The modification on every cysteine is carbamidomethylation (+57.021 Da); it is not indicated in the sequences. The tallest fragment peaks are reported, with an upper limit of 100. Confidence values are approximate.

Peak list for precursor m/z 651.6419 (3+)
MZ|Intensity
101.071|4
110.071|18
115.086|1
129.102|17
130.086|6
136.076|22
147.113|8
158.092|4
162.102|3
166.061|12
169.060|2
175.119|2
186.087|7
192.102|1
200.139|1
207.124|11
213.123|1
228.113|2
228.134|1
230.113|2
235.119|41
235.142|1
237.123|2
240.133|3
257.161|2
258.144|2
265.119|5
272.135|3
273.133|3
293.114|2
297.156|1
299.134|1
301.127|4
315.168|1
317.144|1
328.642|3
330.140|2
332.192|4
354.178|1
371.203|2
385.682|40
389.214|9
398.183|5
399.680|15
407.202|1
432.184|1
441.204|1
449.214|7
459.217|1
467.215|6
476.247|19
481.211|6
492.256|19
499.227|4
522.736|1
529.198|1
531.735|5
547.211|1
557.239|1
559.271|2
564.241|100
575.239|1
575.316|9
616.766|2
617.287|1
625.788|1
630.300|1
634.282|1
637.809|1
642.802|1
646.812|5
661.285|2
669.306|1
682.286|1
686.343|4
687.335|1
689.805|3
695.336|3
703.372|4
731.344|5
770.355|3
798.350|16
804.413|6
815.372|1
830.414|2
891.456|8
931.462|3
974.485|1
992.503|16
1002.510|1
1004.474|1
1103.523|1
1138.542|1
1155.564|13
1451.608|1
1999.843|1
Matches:
* YERDPHYTSTQVSGGQK	99%
Modifications: none
Formula: C83H125N25O30
Calculated monoisotopic mass: 1951.9024 Da
Share of listed intensity explained: 77%
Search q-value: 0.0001
Organism: Neurospora crassa
Neutral mass: 1951.904 Da
Order taken from the database: Y1-E2, G15-Q16
Assigned peaks: 147.113 [y1+]; 332.192 [y3+]; 389.214 [y4+]; 476.247 [y5+]; 575.316 [y6+]; 703.372 [y7+]; 804.413 [y8+]; 891.456 [y9+]; 992.503 [y10+]; 1155.564 [y11+]; 646.812 [y12++]; 695.336 [y13++]; 293.114 [b2+]; 449.214 [b3+]; 564.241 [b4+]; 661.285 [b5+]; 798.350 [b6+]; 399.680 [b6++]; 481.211 [b7++]; 531.735 [b8++]; 689.805 [b11++]; 129.102 [y1-H2O+]; 130.086 [y1-NH3+]; 257.161 [y2-H2O+]; 258.144 [y2-NH3+]; 315.168 [y3-NH3+]; 371.203 [y4-H2O+]; 459.217 [y5-NH3+]; 230.113 [y5-NH3++]; 686.343 [y7-NH3+]; 974.485 [y10-H2O+]; 1138.542 [y11-NH3+]; 637.809 [y12-H2O++]; 432.184 [b3-NH3+]; 547.211 [b4-NH3+]; 522.736 [b8-H2O++]; 616.766 [b10-H2O++]; 265.119 [a2+]; 770.355 [a6+]; 158.092 [int. GQ-CO]; 186.087 [int. GQ]; 200.139 [int. QV-CO]; 207.124 [int. PH-CO]; 228.134 [int. QV]; 235.119 [int. PH]; 272.135 [int. RD]; 273.133 [int. HY-CO]; 299.134 [int. STQ-H2O]; 301.127 [int. HY]; 317.144 [int. STQ]; 330.140 [int. SGGQ]; 398.183 [int. PHY]; 499.227 [int. PHYT]; 101.071 [imm Q]; 110.071 [imm H]; 136.076 [imm Y]

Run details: Taxon: Neurospora crassa. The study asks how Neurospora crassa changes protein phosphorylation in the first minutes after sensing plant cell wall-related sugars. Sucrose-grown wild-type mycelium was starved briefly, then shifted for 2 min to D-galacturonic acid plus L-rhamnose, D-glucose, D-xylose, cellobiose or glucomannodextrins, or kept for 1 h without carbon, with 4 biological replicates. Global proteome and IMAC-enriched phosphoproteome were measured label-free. Recorded for this sample: strain: FGSC 2489; genotype: wild type; medium: Vogel's salts, pre-grown on 2% sucrose; treatment: glucomannodextrins; dose: 2 mM; time: 2 minute. Protease: trypsin. Measured on Q Exactive.